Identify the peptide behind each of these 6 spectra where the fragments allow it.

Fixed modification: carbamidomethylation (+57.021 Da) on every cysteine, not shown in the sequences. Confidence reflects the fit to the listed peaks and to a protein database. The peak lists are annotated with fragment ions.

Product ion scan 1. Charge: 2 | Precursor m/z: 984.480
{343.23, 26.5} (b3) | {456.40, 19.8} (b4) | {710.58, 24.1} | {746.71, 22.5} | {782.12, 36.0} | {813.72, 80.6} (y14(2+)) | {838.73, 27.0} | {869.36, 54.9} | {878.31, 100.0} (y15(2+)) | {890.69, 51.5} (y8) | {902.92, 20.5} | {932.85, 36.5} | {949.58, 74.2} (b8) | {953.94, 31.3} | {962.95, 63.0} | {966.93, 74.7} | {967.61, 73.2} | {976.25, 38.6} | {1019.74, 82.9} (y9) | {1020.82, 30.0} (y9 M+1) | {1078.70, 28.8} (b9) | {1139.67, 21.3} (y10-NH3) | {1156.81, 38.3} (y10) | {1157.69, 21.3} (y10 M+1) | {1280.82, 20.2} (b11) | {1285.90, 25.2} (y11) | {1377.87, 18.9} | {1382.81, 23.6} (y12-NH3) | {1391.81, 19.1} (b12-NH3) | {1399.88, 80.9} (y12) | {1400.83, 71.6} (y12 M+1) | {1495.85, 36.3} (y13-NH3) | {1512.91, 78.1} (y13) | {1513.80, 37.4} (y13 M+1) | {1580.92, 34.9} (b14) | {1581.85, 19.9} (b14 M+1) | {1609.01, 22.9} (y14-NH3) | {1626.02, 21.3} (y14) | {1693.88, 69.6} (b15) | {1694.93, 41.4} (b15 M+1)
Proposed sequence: NVEILNEDETTQTALQK, carrying a sodium ion in place of a proton (+21.982 Da) at an undetermined site, high

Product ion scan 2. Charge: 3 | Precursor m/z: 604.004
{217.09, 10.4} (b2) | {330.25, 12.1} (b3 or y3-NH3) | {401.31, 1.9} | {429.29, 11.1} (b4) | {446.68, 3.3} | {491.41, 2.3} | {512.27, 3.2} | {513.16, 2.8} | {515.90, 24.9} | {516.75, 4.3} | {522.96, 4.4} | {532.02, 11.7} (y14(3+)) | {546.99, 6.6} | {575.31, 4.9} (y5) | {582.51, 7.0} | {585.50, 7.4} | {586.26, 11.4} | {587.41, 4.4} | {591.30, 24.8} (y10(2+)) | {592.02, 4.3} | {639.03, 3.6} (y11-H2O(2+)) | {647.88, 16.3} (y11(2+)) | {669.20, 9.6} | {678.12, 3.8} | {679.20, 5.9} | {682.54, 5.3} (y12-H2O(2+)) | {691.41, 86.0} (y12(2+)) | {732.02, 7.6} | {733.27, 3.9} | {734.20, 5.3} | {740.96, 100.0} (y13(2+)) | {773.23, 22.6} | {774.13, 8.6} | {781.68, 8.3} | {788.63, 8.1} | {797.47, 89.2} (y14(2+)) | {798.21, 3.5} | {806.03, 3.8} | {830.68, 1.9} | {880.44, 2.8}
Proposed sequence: SEIVSLN[+0.9840]HQILDLLSK, low; SEIVSLNHQ[+0.9840]ILDLLSK, low
Localization is not certain.

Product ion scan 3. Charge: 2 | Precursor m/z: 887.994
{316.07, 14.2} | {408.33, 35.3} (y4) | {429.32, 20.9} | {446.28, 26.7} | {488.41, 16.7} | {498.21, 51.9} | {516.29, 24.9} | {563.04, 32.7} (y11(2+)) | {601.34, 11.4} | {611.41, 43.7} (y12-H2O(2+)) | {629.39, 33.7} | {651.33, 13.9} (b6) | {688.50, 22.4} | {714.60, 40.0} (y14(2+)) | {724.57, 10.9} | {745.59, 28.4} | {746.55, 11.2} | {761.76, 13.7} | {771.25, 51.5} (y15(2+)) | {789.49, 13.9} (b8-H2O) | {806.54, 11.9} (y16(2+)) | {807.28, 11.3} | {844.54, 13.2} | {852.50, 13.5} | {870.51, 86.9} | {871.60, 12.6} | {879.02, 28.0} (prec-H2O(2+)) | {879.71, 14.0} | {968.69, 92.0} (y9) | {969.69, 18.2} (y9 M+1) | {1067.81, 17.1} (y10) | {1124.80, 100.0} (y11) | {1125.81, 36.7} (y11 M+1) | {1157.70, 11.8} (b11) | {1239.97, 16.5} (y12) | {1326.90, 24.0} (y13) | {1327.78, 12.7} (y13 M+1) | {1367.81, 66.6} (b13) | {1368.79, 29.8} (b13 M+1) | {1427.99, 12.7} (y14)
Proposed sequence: YALTSDGVSPR[+10.0083]PIPGVK[+8.0142], very high

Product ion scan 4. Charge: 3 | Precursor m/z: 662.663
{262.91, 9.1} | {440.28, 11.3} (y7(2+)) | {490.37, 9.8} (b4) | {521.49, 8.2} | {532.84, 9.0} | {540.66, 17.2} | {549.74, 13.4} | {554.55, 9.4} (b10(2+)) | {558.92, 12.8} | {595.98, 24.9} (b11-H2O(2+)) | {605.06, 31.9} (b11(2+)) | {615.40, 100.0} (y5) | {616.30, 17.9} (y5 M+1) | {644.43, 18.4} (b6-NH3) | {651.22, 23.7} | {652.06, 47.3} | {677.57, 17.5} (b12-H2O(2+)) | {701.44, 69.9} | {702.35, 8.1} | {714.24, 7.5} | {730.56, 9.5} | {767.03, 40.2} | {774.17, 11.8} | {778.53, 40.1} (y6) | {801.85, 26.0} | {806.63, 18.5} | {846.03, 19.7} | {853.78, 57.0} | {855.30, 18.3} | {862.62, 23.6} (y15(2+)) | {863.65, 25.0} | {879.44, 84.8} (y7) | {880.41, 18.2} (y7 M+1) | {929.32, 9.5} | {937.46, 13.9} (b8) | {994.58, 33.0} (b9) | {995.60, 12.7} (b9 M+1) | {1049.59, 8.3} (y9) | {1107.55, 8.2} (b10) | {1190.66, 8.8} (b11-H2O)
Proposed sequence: VYLNGNFEGITYPESFK[+8.0142], high

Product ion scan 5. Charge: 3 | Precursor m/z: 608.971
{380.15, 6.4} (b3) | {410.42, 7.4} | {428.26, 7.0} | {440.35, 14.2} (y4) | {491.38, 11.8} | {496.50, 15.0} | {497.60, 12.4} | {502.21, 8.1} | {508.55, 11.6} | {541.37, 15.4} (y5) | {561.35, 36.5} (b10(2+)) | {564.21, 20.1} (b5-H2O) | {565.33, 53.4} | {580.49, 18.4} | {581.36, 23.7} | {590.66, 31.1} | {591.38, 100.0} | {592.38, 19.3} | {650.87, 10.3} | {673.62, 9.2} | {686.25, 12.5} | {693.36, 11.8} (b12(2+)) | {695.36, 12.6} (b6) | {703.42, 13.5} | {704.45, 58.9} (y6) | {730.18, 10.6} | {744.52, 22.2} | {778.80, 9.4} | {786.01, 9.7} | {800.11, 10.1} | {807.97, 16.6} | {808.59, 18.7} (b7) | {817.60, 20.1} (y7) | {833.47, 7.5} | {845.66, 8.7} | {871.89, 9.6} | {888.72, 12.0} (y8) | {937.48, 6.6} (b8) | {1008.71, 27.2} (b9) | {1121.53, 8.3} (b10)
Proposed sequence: SYESDILEALYTDLGK[+8.0142], very high

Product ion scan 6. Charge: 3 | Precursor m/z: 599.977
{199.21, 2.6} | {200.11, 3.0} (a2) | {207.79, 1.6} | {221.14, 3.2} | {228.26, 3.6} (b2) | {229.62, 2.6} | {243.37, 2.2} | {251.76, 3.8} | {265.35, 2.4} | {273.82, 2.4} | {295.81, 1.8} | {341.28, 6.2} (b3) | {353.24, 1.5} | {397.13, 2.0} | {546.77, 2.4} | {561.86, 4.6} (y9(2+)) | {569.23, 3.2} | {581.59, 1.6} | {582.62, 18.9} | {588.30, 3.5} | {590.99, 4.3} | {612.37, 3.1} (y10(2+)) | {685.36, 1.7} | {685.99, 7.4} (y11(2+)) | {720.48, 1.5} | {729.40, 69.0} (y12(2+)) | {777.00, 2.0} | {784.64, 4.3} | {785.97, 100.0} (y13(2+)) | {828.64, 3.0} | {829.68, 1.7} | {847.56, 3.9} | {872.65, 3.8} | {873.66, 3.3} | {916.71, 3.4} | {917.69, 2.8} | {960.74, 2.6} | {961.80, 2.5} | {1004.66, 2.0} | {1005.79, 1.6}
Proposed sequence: NLISFTGDTLDHLWR[+10.0083], high

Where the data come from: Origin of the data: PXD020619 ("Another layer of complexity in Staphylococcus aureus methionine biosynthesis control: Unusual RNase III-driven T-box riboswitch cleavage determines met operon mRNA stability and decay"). Species of origin: Staphylococcus aureus subsp. aureus str. Newman. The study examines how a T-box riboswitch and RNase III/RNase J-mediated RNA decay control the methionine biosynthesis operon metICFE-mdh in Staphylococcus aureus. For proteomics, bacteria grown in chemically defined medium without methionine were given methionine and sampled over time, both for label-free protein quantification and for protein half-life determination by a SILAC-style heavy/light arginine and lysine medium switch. Proteins were cut into peptides with trypsin. MS2 resolution: low (0.5 m/z tolerance).